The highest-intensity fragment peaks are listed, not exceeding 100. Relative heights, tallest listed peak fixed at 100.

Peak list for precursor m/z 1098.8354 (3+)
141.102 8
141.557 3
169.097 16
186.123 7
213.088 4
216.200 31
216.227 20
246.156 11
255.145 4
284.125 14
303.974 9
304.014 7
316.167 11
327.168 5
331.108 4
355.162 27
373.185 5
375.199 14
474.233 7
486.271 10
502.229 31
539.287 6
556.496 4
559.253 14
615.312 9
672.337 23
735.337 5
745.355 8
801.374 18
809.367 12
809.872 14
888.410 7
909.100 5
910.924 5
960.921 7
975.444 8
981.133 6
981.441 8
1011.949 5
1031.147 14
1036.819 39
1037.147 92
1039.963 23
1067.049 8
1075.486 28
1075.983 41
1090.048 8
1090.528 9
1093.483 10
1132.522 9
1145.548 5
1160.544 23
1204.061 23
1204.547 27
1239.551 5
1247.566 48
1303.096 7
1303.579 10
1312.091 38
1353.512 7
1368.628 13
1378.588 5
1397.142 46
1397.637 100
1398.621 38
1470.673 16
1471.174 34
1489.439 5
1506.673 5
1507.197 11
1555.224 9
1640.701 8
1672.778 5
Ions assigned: 246.156 is y2 +AR, 375.199 is y3 +E, 735.337 is y7, 809.367 is y14^2, 960.921 is y17^2 +TSD, 1039.963 is y19^2 +GT, 1075.486 is y20^2 +A, 1160.544 is y22^2 +GI, 1204.061 is y23^2 +S, 1247.566 is y24^2 +S, 1312.091 is y25^2 +E, 1368.628 is y26^2 +L, 1397.142 is y27^2 +G, 1470.673 is y28^2 +F, 1036.819 is y30^3 +PA, 284.125 is b3 +ADP, 355.162 is b4 +A, 502.229 is b5 +F, 559.253 is b6 +G, 672.337 is b7 +L, 801.374 is b8 +E, 888.410 is b9 +S, 975.444 is b10 +S, 1145.548 is b12 +GI, 1303.096 is y25-18^2, 1303.579 is y25-17^2, 327.168 is a4, 474.233 is a5, 316.167 is int(PAF), 373.185 is int(PAFG), 486.271 is int(PAFGL), 615.312 is int(PAFGLE), 809.872 is y14^2 M+1, 1037.147 is y30^3 M+1, 1075.983 is y20^2 M+1, 1397.637 is y27^2 M+1, 1471.174 is y28^2 M+1
Best candidate: ADPAFGLESSGIAGTTSDEPERIEESGTDEAR (confidence 90%)
Modifications: none
Chemical formula: C135H212N38O58
Theoretical neutral mass: 3293.4808 Da
Matched intensity: 71%
From protein: SWI/SNF related, matrix associated, actin dependent regulator of chromatin subfamily c member 2 (SMARCC2, F1N4N6)

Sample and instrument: The material is from Bos taurus. Experimental condition: material: testes parenchyma. The digestion used trypsin. The spectra come from Q Exactive, and fragmentation was by HCD.